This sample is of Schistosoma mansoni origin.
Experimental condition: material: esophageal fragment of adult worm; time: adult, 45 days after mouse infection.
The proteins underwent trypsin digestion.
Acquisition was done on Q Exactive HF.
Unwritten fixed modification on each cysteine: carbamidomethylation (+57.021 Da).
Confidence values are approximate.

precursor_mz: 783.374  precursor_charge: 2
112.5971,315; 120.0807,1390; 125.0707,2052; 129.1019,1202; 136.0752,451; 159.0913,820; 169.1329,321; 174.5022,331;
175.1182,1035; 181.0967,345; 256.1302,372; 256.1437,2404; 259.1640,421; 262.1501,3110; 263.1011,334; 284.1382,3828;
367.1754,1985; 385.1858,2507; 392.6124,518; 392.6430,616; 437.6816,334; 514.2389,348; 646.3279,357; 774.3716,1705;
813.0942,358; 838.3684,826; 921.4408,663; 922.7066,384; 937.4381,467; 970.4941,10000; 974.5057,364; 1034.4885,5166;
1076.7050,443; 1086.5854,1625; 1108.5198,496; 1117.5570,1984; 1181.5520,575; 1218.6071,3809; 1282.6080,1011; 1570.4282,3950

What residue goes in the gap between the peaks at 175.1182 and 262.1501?
The match is serine (S): gap 87.0319, residue mass 87.0320.

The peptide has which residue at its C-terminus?
Arginine, R.

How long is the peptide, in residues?
Residue count: 14.

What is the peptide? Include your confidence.
PWTFPVGSM(ox)LGDSR (prob. 0.99)

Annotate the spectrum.
| m/z | ion |
|---|---|
| 120.0807 | immonium F |
| 159.0913 | immonium W |
| 175.1182 | y1 |
| 256.1437 | a2 |
| 262.1501 | y2 |
| 284.1382 | b2 |
| 367.1754 | b3-H2O |
| 385.1858 | b3 |
| 514.2389 | b4-H2O |
| 774.3716 | prec-H2O^2 |
| 838.3684 | y8 |
| 937.4381 | y9 |
| 970.4941 | y10-CH4SO |
| 1034.4885 | y10 |
| 1117.5570 | y11-CH4SO |
| 1181.5520 | y11 |
| 1218.6071 | y12-CH4SO |
| 1282.6080 | y12 |

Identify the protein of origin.
Putative talin (G4V654), residues 2 to 15.

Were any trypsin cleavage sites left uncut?
The peptide contains none.

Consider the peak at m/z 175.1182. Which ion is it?
m/z 175.1182 is assigned as y1, that is, the last residue (R), charge 1+.

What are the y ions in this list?
y1, y2, y8, y9, y10, y11 and y12.